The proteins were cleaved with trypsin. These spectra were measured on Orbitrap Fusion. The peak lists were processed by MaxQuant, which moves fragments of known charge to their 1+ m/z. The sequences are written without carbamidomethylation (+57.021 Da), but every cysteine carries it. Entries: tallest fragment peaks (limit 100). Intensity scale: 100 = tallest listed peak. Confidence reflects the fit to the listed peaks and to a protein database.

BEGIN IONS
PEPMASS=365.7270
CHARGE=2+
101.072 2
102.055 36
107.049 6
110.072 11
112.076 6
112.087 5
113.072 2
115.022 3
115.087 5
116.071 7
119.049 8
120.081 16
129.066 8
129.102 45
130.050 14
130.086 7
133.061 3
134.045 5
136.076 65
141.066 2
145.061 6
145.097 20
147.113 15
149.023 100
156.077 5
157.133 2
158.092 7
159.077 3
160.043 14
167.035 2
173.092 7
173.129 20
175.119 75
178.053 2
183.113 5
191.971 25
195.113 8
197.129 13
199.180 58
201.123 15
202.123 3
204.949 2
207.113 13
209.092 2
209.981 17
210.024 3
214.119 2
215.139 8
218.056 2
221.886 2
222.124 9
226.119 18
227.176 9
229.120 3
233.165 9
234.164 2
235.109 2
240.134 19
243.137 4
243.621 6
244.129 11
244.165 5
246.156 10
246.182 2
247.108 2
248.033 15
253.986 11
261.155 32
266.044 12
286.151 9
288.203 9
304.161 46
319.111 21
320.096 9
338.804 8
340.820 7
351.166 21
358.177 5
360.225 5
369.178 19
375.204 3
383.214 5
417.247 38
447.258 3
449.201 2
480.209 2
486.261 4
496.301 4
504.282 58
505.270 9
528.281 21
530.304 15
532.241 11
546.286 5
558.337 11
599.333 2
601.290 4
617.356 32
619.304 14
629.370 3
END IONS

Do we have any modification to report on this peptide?
No, there is none to report.

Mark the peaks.
147.11 -> y1, 261.16 -> y2, 360.23 -> y3, 447.26 -> y4, 504.28 -> y5, 617.36 -> y6, 227.18 -> b2, 129.10 -> y1-H2O, 130.09 -> y1-NH3, 244.13 -> y2-NH3, 486.26 -> y5-H2O, 199.18 -> a2

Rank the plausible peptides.
  ILGSVNK [98%]